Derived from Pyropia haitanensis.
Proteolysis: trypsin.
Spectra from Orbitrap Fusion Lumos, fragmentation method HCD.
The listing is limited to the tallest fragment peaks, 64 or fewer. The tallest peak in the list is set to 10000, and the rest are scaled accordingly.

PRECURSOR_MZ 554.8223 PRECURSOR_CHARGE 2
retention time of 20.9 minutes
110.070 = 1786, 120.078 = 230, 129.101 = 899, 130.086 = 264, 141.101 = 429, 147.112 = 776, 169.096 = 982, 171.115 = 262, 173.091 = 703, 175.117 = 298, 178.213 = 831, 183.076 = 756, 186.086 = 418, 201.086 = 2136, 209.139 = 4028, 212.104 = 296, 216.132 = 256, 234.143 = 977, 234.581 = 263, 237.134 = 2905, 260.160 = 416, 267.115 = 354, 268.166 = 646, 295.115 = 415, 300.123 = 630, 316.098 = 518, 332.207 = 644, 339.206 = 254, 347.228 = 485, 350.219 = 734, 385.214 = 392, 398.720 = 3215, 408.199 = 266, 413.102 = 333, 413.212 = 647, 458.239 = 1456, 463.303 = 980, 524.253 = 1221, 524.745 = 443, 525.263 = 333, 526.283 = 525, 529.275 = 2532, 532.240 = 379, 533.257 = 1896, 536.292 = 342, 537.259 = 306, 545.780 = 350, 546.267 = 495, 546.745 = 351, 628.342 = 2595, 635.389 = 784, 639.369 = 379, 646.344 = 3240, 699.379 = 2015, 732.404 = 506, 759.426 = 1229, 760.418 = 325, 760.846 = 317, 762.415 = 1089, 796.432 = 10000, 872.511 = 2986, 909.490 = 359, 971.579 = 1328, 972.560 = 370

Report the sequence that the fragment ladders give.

Given a precursor m/z of 554.8223 and a charge of 2+, the neutral mass equals 1107.630 Da.

y series, reading in from the C-terminus, initial value water plus a proton (19.018):
y1 147.112: +128.094 = K
y2 234.143: +87.031 = S
y3 347.228: +113.085 = L/I
y ion 646.344: +299.116 = a gap, left open
y ion 759.426: +113.082 = L/I
y ion 872.511: +113.085 = L/I
y ion 971.579: +99.068 = V
From the final y ion to the full peptide (MH+): 137.06 = H

The b-ion series, read from the N-terminus, with a start of 1.007 (one proton):
b2 237.134: +236.127 = possibly H + V
b3 350.219: +113.085 = L/I
b4 463.303: +113.084 = L/I
b ion 762.415: +299.112 = a gap, left open
(MH+ - H2O) less the final b ion: 328.21 = a gap, left open

Partial sequence: HVLL<gap 299.112>LSK. L is written for L/I.

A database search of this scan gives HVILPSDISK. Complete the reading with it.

299.112 Da is PSD, whose residues add up to 299.112.
Its calculated mass is 1107.629 Da, and the precursor gives 1107.630.

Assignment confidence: 99%
Fragment assignments: H immonium (110.070); y1-H2O (129.101); y1-NH3 (130.086); y1 (147.112); a2 (209.139); y2-H2O (216.132); y2 (234.143); b2 (237.134); b3-H2O (332.207); y3 (347.228); b3 (350.219); b4 (463.303); y6 (646.344); y7 (759.426); b7 (762.415); y8 (872.511); y9 (971.579)